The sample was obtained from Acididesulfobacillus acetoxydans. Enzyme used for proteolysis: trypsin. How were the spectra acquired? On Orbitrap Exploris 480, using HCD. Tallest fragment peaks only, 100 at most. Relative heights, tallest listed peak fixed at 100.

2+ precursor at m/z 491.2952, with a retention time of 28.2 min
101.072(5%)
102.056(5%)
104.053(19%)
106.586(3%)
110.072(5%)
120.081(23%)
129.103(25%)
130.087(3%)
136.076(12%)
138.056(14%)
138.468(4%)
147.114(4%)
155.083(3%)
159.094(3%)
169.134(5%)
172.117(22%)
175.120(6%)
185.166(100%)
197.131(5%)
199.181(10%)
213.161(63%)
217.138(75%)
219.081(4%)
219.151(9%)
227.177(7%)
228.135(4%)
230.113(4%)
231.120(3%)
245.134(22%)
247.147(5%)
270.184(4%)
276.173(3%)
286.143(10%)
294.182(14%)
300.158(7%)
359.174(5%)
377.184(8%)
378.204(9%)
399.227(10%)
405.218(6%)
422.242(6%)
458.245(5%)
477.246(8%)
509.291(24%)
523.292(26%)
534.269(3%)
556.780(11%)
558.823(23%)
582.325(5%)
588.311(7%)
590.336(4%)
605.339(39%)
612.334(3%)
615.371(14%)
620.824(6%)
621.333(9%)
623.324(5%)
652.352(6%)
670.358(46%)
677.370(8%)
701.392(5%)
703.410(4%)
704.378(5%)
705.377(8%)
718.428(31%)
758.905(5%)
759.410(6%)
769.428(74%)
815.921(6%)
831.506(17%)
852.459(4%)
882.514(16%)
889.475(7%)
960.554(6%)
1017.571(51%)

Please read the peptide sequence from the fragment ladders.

From precursor m/z 491.2952 and charge 2+, the neutral mass comes to 980.576 Da.

Here is the y series, read from the C-terminus and starting from water plus a proton (19.018):
y1 147.114: +128.096 = K
y2 294.182: +147.068 = F
y3 422.242: +128.060 = Q
y4 523.292: +101.050 = T
y5 670.358: +147.066 = F
y6 769.428: +99.070 = V
y7 882.514: +113.086 = L/I
Going from the last y ion to the whole peptide (MH+): 99.07 = V

We match the spectrum to VLVFTQFK, calculated mass 980.570 Da. The steps do not tell L from I, so the letters chosen there are not shown by the ladders.

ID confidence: confident, 99%
Peak identities: 185.166 = a2 | 769.428 = y6 | 213.161 = b2 | 670.358 = y5 | 523.292 = y4 | 129.103 = y1-H2O | 120.081 = imm(F) | 882.514 = y7 | 294.182 = y2 | 377.184 = FTQ internal | 652.352 = y5-H2O | 405.218 = y3-NH3 | 422.242 = y3 | 359.174 = FTQ-H2O internal | 101.072 = imm(Q) | 147.114 = y1 | 276.173 = y2-H2O | 130.087 = y1-NH3